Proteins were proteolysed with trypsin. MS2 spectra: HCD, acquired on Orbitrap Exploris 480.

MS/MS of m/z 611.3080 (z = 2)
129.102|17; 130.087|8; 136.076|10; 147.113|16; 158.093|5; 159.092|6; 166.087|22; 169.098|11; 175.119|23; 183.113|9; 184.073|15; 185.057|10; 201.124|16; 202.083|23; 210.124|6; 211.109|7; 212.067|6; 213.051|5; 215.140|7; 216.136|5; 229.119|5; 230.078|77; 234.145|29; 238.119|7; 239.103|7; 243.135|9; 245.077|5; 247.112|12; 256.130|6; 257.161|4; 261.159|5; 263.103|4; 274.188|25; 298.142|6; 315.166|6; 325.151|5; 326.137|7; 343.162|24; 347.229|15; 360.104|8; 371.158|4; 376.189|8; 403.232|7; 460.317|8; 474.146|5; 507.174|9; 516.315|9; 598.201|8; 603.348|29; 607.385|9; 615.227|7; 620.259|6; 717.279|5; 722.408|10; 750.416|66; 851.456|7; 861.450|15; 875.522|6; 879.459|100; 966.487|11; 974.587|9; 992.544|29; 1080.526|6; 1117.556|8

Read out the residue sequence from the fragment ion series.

For precursor m/z 611.3080 and charge 2+: neutral mass 1220.601 Da.

Here is the y series, read from the C-terminus and starting from water plus a proton (19.018):
y1 175.119: +156.101 = R
y2 274.188: +99.069 = V
y3 403.232: +129.044 = E
y4 516.315: +113.083 = L/I
y5 603.348: +87.033 = S
y6 750.416: +147.068 = F
y7 879.459: +129.043 = E
y8 992.544: +113.085 = L/I
What is left from the last y ion to MH+: 229.06 = a gap that could be D + N

In the b series, reading runs from the N-terminus and begins at a proton (1.007):
b2 230.078: +229.071 = a gap that could be D + N
b3 343.162: +113.084 = L/I

Sequence with mass gaps: <gap 229.071>LEFSLEVR. Mass does not tell L from I, so L stands for either.

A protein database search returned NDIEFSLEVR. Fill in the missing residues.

ND weighs 229.070, for the gap of 229.071.
The peptide's calculated mass is 1220.604 Da.

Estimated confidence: 0.99
Annotation: 879.46 = y7, 230.08 = b2, 750.42 = y6, 603.35 = y5, 992.54 = y8, 274.19 = y2, 343.16 = b3, 202.08 = a2, 175.12 = y1, 201.12 = internal SL, 861.45 = y7-H2O, 183.11 = internal SL-H2O, 243.14 = internal IE, 516.32 = y4, 215.14 = internal IE-CO, 326.14 = b3-NH3, 403.23 = y3, 212.07 = b2-H2O, 315.17 = a3, 158.09 = y1-NH3, 229.12 = internal DI, 213.05 = b2-NH3, 325.15 = b3-H2O, 257.16 = y2-NH3